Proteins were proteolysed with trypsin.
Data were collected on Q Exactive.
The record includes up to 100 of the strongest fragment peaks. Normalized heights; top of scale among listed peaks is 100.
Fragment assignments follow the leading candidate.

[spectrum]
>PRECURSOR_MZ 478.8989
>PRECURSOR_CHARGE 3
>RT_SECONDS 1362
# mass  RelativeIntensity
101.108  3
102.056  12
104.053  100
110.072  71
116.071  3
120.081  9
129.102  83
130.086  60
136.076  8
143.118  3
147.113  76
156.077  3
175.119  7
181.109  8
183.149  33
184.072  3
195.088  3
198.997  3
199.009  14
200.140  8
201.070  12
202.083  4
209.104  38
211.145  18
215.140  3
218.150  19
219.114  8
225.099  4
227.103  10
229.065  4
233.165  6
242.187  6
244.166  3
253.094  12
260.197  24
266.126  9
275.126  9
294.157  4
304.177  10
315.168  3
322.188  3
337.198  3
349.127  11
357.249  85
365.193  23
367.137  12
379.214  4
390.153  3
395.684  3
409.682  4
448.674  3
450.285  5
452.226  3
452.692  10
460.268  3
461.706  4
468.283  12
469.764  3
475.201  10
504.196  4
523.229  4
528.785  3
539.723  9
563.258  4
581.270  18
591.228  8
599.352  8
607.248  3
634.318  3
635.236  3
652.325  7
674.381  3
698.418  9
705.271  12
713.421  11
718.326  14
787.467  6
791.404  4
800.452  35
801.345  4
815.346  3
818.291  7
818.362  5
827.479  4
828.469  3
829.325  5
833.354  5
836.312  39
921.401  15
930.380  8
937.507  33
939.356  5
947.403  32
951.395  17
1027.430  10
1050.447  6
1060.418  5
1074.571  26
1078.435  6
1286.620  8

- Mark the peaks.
  147.113 = y1 +K | 260.197 = y2 +L | 357.249 = y3 +P | 713.421 = y6 +NLE | 800.452 = y7 +S | 937.507 = y8 +H | 1074.571 = y9 +H | 652.325 = y11++ +ND | 635.236 = b5 | 836.312 = b7 +SN | 475.201 = b8++ +L | 1078.435 = b9 +E | 539.723 = b9++ | 129.102 = y1-H2O | 130.086 = y1-NH3 | 242.187 = y2-H2O | 468.283 = y4-H2O | 528.785 = y9-H2O++ | 1286.620 = y11-NH3 | 229.065 = b2-NH3 | 1050.447 = a9 | 183.149 = int PL-CO | 184.072 = int SN-H2O | 202.083 = int SN | 211.145 = int PL | 225.099 = int HS | 227.103 = int EP | 253.094 = int DH | 275.126 = int HH | 315.168 = int SNL | 367.137 = int NDH | 390.153 = int DHH | 452.226 = int HSNL | 504.196 = int NDHH | 101.108 = imm(K) | 102.056 = imm(E) | 104.053 = imm(M) | 110.072 = imm(H)

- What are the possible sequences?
  MNDHHSNLEPLK, 99%

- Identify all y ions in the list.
  y1, y2, y3, y6, y7, y8, y9 and y11.